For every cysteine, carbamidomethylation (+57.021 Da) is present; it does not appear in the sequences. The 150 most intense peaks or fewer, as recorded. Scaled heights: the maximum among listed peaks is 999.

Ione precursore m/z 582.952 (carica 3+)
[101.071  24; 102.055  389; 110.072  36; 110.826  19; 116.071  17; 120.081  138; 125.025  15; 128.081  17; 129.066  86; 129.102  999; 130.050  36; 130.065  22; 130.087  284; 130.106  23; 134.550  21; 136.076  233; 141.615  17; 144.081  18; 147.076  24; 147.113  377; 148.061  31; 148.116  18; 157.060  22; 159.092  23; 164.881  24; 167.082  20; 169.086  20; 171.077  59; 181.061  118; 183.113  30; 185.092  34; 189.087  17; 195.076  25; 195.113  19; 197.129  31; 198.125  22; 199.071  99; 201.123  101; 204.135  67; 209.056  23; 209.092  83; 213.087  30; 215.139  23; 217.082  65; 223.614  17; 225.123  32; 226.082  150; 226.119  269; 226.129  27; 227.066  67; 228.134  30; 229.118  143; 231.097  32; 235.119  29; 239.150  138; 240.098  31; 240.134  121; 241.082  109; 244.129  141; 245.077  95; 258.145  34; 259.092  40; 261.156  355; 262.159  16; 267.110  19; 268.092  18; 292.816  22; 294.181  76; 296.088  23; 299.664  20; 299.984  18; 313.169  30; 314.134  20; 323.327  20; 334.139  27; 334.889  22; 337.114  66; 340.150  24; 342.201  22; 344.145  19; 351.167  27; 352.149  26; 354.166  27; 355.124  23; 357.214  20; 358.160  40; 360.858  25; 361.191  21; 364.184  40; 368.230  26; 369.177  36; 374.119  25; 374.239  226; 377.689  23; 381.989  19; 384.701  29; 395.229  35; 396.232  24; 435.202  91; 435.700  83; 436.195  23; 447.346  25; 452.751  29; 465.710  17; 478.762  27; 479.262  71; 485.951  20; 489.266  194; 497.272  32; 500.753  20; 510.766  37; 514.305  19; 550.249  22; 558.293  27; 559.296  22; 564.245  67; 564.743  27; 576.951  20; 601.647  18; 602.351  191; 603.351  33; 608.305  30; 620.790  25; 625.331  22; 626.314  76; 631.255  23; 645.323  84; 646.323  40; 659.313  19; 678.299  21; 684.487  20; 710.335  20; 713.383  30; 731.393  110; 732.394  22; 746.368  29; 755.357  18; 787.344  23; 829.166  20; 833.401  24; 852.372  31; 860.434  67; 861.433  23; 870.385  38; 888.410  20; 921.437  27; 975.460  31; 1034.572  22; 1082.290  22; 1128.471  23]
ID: QKKEEEDEELDLNK (99%)
Chemical formula: C72H119N19O31
Matched intensity: 53%
Bond coverage: 8 of 13
Protein's organism: Mus musculus
Annotation: 147.113 is y1 +K | 261.156 is y2 +N | 374.239 is y3 +L | 489.266 is y4 +D | 602.351 is y5 +L | 731.393 is y6 +E | 860.434 is y7 +E | 975.460 is y8 +D | 129.102 is y1-H2O | 130.087 is y1-NH3 | 244.129 is y2-NH3 | 357.214 is y3-NH3 | 713.383 is y6-H2O | 239.150 is b2-H2O | 240.134 is b2-NH3 | 120.081 is b2-H2O²⁺ | 368.230 is b3-NH3 | 497.272 is b4-NH3 | 625.331 is b5-H2O | 626.314 is b5-NH3 | 313.169 is b5-H2O²⁺ | 755.357 is b6-NH3 | 377.689 is b6-H2O²⁺ | 870.385 is b7-NH3 | 435.202 is b7-H2O²⁺ | 1128.471 is b9-NH3 | 564.245 is b9-H2O²⁺ | 620.790 is b10-H2O²⁺ | 678.299 is b11-H2O²⁺ | 101.071 is a1 | 576.951 is parent-H2O³⁺ | 340.150 is internal-ELD-H2O | 342.201 is internal-LDL | 358.160 is internal-ELD | 374.119 is internal-EED | 102.055 is Imm-E | 148.116 is y1 13C | 262.159 is y2 13C | 435.700 is b7-H2O²⁺ 13C | 564.743 is b9-H2O²⁺ 13C | 603.351 is y5 13C | 732.394 is y6 13C | 861.433 is y7 13C
Probable second peptide in the scan: ENSSTSYTFK (2+, m/z 582.27): 294.181 is y2 | 395.229 is y3 | 558.293 is y4 | 645.323 is y5 | 746.368 is y6 | 833.401 is y7

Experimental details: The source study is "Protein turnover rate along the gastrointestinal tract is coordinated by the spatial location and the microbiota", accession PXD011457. Sample species: Mus musculus. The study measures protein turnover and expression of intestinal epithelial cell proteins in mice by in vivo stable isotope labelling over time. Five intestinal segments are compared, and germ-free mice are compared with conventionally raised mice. Experimental condition: fraction: SAX fraction pH 3. Protein cleavage by trypsin. MS/MS fragmentation: HCD.